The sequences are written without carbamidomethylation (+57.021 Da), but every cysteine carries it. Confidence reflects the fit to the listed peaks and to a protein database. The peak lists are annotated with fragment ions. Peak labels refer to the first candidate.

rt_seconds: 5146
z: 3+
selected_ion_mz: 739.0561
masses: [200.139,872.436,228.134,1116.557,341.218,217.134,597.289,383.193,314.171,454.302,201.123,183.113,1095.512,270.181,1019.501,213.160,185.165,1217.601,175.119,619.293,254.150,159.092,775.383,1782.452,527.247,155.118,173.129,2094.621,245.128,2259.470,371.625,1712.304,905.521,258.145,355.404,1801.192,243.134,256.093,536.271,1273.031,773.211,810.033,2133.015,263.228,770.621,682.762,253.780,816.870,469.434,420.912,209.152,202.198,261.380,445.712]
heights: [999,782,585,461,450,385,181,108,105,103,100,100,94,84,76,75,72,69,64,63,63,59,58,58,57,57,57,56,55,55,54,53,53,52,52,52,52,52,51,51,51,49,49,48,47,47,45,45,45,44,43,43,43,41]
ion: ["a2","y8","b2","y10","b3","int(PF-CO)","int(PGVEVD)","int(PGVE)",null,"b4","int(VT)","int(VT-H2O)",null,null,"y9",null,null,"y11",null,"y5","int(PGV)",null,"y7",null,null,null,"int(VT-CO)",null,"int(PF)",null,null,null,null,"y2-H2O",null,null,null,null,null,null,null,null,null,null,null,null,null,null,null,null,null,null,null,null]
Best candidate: NILIATGSEVTPFPGVEVDEK
P(correct): 90%
Precursor error: +2.0 ppm; Bonds covered: 9 of 20; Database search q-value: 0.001; Order not fixed by the main ion series: N1-I2, A5-V10, G15-V16, E17-K21

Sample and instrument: Peptides were produced with trypsin as the protease. Acquired on Q Exactive.